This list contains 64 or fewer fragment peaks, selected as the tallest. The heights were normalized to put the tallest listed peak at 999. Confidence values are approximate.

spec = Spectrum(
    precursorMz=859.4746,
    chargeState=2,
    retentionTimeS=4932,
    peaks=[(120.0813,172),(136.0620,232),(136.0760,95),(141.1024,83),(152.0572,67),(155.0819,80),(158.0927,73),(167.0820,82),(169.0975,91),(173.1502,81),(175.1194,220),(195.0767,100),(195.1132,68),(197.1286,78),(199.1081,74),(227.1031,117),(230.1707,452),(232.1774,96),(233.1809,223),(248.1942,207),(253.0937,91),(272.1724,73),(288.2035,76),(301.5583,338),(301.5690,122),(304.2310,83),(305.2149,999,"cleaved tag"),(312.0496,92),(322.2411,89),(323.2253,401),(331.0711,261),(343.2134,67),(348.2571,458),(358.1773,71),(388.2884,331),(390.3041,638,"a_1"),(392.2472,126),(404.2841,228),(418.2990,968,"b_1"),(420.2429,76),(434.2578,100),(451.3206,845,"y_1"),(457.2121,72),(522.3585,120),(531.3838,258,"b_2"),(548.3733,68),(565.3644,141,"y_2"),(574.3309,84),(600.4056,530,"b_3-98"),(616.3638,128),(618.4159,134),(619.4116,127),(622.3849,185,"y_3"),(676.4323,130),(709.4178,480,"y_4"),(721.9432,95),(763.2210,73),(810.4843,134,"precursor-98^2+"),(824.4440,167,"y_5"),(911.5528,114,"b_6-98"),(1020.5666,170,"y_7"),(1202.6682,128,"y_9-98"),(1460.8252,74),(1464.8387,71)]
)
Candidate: [TMTpro]-ILS[Phospho]PVDSGNK[TMTpro]
Confidence: 0.99
PTMs: a TMTpro tag on the N-terminus, phosphorylation on S3 and a TMTpro tag on K10
Elemental formula: C60[13C]14H127N14[15N]4O25P
Backbone bonds with an ion: 8 of 9
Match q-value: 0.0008
Species: Mus musculus
Measured neutral mass: 1716.935 Da
Order taken from the database: P4-V5

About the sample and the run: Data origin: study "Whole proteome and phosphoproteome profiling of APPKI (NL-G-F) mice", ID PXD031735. Sample from Mus musculus. Conditions of this sample: material: brain. Digestion: trypsin. Instrument used: Q Exactive HF. Fragmentation used: HCD.